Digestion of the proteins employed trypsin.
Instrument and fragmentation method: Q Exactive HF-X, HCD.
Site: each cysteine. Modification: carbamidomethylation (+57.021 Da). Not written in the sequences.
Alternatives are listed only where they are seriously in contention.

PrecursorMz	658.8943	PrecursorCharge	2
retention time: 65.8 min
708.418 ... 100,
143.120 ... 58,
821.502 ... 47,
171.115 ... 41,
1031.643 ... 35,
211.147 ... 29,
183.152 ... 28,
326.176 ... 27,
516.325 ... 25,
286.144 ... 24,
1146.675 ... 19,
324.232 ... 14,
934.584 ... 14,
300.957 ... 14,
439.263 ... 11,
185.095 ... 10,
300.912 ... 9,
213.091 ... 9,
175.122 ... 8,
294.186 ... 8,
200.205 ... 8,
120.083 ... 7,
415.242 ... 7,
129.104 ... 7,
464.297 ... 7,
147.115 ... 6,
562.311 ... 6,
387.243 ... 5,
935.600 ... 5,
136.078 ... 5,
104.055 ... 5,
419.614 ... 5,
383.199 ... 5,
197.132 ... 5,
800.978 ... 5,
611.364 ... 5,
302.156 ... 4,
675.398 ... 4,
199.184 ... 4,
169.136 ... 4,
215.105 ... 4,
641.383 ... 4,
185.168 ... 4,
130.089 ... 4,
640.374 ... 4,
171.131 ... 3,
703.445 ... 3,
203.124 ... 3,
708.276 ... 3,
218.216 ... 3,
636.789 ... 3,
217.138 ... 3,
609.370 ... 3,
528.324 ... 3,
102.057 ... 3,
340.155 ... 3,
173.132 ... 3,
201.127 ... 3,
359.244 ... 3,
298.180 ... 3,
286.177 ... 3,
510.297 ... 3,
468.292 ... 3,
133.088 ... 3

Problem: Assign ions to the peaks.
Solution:
- 708.42: y6
- 143.12: a2
- 821.50: y7
- 171.12: b2
- 1031.64: y9
- 211.15: internal-PI
- 183.15: internal-PI-CO
- 326.18: internal-DPI
- 516.33: y9(2+)
- 286.14: b3
- 1146.68: y10
- 324.23: internal-PIL
- 934.58: y8
- 439.26: internal-DPIL
- 185.10: internal-DP-CO
- 213.09: internal-DP
- 294.19: y2
- 120.08: imm. F
- 415.24: internal-LPFG
- 129.10: y1-H2O
- 464.30: y4
- 147.12: y1
- 562.31: internal-PFGLF
- 383.20: b4
- 611.36: y5
- 302.16: internal-PFG
- 215.11: internal-VD
- 130.09: y1-NH3
- 609.37: b6

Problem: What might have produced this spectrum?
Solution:
- AVDPILPFGLFK (99%)

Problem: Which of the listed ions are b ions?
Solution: b2, b3, b4 and b6.

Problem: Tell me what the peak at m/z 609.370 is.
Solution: The peak at m/z 609.370 comes from b6, that is, the first 6 residues (AVDPIL), charge 1+.

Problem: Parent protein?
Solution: MFS transporter (CNY62_05755, A0A1D2LGI6, Brochothrix thermosphacta), residues 247 to 258; the same sequence is also encoded elsewhere (other genes: 1).

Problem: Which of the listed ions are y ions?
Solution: y1, y2, y4, y5, y6, y7, y8, y9 and y10.